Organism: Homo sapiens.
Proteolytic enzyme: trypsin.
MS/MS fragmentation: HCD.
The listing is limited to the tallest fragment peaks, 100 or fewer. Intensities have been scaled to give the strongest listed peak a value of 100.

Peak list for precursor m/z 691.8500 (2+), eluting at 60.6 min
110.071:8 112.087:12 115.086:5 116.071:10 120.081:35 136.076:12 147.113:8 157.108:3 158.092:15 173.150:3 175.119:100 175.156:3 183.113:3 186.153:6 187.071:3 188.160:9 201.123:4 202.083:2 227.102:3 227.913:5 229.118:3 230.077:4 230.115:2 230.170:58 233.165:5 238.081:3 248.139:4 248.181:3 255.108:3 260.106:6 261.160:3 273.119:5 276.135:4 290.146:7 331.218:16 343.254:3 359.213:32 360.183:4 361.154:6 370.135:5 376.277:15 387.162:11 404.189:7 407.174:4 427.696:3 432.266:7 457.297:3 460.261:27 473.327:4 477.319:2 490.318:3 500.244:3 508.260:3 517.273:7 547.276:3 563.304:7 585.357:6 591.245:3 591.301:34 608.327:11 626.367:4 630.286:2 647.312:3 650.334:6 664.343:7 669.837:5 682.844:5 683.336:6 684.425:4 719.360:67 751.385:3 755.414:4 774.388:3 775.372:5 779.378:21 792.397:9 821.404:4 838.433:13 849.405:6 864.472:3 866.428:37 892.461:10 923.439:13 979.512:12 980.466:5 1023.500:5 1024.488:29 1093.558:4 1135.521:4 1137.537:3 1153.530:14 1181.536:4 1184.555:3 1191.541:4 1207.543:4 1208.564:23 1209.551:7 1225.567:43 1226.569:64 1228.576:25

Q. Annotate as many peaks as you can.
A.
y1 +R 175.119
y2 +D 290.146
y3 +N 404.189
y4 +L 517.273
y5 +F 664.343
y6 +Q 792.397
y7 +M 923.439
y8 +T 1024.488
b1 +(tmt)-E 359.213
b2 +T 460.261
b3 +M 591.301
b4 +Q 719.360
b5 +F 866.428
b6 +L 979.512
b7 +N 1093.558
y1-H2O 157.108
y1-NH3 158.092
y2-NH3 273.119
y3-NH3 387.162
y4-NH3 500.244
y5-NH3 647.312
y6-H2O 774.388
y6-NH3 775.372
b5-NH3 849.405
a1 331.218
a2 432.266
a3 563.304
a5 838.433
precursor-H2O++ 682.844
precursor-NH3++ 683.336
int. ND-CO 202.083
int. ND 230.077
int. FL-CO 233.165
int. QF-CO 248.139
int. MQ 260.106
int. FL 261.160
int. QF 276.135
int. TMQ 361.154
int. MQF 407.174
Imm-R-NH3 112.087
Imm-F 120.081
whole tag 230.170

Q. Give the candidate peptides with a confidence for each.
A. (tmt)-ETMQFLNDR (confidence 99%)